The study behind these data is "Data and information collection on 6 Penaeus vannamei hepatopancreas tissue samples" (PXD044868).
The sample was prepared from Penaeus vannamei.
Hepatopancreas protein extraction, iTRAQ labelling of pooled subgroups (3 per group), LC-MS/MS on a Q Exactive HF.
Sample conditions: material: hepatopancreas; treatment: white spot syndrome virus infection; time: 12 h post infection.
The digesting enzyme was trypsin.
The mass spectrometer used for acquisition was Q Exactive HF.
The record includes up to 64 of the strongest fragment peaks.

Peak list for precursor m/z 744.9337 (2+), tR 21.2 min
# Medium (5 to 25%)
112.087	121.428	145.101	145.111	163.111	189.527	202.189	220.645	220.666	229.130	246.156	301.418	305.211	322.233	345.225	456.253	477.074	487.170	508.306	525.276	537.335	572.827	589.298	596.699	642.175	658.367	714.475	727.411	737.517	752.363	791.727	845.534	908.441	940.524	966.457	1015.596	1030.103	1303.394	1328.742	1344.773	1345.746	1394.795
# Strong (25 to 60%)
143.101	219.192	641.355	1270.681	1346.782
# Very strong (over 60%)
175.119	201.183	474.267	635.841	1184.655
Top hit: (+304.21)-K(+304.21)YDEVAR, 0.99
Mods: an iTRAQ 8-plex tag on the N-terminus and an iTRAQ 8-plex tag on K1
Molecular formula: C52[13C]14H109N17[15N]2O19
Mass error: -1.9 ppm
Bond coverage: 6 of 6
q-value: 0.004
Observed mass: 1487.853 Da
Stretches of unproven order: none
Marked peaks:
ion	m/z
immonium R-NH3	112.09
y(1)	175.12
y(2)-NH3	229.13
y(2)	246.16
whole tag	305.21
y(3)	345.23
y(4)-H2O	456.25
y(4)	474.27
b(4)++	572.83
y(5)	589.30
b(1)	737.52
y(6)	752.36
b(3)	1015.60